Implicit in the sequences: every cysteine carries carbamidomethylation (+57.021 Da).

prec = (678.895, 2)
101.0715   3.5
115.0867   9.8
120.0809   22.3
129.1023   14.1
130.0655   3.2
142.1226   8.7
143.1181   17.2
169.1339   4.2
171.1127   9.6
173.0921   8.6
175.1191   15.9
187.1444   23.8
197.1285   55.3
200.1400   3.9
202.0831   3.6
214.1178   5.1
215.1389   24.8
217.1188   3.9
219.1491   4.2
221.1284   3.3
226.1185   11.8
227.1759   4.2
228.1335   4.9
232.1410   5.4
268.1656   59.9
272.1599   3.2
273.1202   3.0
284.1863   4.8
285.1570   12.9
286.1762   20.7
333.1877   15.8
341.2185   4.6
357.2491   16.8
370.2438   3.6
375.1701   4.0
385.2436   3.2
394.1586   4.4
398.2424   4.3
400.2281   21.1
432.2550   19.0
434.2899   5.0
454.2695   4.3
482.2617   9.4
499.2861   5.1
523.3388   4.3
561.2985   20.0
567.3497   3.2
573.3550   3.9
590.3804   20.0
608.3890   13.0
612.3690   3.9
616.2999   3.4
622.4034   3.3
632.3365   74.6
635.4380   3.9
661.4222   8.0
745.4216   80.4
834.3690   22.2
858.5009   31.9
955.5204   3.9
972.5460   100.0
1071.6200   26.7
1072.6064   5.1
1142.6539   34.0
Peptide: LTAVNLLAEVTGR
Confidence: 99%
Chemical formula: C59H105N17O19
Calculated monoisotopic mass: 1355.7773 Da
Matched intensity: 76%
Cleavages seen: 11 of 12
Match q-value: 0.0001
Neutral mass: 1355.775 Da
Peaks accounted for:
143.12,int AV-CO
171.11,int AV
173.09,int TA
175.12,y1
187.14,a2
197.13,b2-H2O
200.14,int NL-CO
214.12,int VN
215.14,b2
227.18,int LL
228.13,int NL
232.14,y2
268.17,b3-H2O
272.16,int TAV
285.16,int AVN
286.18,b3
333.19,y3
341.22,int NLL
357.25,a4
385.24,b4
398.24,int AVNL
432.26,y4
482.26,b5-NH3
499.29,b5
561.30,y5
612.37,b6
632.34,y6
745.42,y7
858.50,y8
955.52,y9-NH3
972.55,y9
1071.62,y10
1142.65,y11

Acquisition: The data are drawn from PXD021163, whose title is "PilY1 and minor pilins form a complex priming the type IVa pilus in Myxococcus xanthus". In terms of species, the sample is from Myxococcus xanthus DK 1622. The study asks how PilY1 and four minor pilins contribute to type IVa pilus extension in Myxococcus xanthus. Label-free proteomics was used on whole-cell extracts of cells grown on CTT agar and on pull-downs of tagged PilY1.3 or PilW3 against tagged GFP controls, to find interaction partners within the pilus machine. Sample conditions: strain: DK1622 derivative. Cleavage enzyme: trypsin. The mass spectrometer used for acquisition was Q Exactive.